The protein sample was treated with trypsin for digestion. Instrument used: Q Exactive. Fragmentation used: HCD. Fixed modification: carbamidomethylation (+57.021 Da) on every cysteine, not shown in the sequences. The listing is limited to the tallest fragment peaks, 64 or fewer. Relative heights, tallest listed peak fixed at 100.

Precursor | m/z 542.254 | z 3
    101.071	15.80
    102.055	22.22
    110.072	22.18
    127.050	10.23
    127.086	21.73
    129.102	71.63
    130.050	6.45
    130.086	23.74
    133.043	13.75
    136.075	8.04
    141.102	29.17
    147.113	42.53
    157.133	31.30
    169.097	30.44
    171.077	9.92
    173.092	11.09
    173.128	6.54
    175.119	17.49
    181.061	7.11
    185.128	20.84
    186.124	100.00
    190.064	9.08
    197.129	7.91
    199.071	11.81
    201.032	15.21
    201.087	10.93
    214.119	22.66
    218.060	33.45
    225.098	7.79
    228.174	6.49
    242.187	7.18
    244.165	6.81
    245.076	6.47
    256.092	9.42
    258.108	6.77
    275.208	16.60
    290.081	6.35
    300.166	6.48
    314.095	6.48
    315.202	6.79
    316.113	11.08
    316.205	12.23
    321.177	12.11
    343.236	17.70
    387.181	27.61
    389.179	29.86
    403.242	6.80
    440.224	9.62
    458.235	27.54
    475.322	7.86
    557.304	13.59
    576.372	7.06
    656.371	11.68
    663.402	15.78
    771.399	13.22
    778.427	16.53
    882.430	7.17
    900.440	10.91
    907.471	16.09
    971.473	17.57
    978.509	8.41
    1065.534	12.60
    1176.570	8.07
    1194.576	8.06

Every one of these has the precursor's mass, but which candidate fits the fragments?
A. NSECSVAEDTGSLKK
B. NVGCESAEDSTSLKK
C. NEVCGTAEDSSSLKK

B, NVGCESAEDSTSLKK. Matches among the b and y ions: 3 for A, 11 for B and 4 for C.

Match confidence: near certain
What each peak is:
147.113 y1
275.208 y2
475.322 y4
576.372 y5
663.402 y6
778.427 y7
907.471 y8
978.509 y9
1065.534 y10
1194.576 y11
214.119 b2
129.102 y1-H2O
130.086 y1-NH3
1176.570 y11-H2O
186.124 a2
316.113 internal AED
102.055 E immonium
133.043 C(cam) immonium